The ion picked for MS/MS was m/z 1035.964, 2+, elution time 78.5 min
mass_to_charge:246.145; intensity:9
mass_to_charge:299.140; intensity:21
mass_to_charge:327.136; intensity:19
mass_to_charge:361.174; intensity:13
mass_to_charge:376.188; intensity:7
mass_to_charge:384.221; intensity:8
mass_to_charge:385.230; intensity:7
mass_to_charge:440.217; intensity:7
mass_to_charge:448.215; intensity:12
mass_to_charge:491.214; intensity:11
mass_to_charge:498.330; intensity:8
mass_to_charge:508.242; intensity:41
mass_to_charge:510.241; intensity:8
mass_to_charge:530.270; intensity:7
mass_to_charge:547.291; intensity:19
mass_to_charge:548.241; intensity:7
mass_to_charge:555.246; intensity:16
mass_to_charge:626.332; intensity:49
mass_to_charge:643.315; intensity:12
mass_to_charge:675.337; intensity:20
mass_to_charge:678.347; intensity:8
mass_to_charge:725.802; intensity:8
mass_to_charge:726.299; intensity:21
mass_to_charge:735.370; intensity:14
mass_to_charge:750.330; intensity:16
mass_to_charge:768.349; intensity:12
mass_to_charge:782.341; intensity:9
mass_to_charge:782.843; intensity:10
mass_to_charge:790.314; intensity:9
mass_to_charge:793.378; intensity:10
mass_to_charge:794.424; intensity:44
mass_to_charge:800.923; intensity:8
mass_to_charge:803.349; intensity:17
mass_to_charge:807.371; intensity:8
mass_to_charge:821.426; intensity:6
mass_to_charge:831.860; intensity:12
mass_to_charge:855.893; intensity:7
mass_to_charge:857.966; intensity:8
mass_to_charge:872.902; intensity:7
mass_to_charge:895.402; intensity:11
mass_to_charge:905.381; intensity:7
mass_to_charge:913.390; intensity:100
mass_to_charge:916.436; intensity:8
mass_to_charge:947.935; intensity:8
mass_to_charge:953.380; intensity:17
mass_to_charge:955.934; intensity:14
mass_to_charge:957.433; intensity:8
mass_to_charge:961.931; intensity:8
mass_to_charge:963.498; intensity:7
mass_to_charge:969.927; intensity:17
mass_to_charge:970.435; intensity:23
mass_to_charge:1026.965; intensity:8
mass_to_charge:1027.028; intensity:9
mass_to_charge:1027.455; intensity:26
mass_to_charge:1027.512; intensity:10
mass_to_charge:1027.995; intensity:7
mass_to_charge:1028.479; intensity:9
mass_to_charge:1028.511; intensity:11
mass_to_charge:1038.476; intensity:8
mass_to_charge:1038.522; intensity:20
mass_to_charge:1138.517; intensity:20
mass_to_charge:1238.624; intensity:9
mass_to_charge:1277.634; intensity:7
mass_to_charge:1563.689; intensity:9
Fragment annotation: y2 = 246.145 | y3 = 361.174 | y4 = 508.242 | y6 = 678.347 | y7 = 793.378 | y15²⁺ = 872.902 | b2 = 327.136 | b3 = 440.217 | b4 = 555.246 | b7 = 953.380 | b12²⁺ = 725.802 | b13 = 1563.689 | b13²⁺ = 782.341 | b14²⁺ = 855.893 | b15²⁺ = 913.390 | b16²⁺ = 969.927 | y4-NH3 = 491.214 | y8-NH3 = 905.381 | y13-NH3²⁺ = 750.330 | a2 = 299.140 | precursor-H2O²⁺ = 1026.965 | precursor-NH3²⁺ = 1027.455 | int. IFD = 376.188 | b13²⁺ M+1 = 782.843 | b16²⁺ M+1 = 970.435
ID: YYIDC[+57.0215]THPVEDGIFDLN
How sure: 99%
Mods: carbamidomethylation on C5
Intensity explained: 47%
Cleavages seen: 11 of 16
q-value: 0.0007

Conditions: This one is from Adineta vaga. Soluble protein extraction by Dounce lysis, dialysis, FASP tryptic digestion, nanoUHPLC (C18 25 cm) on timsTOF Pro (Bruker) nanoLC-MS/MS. Recorded for this sample: material: whole animal soluble protein extract. Digestion of the proteins employed trypsin. Acquisition was done on timsTOF Pro.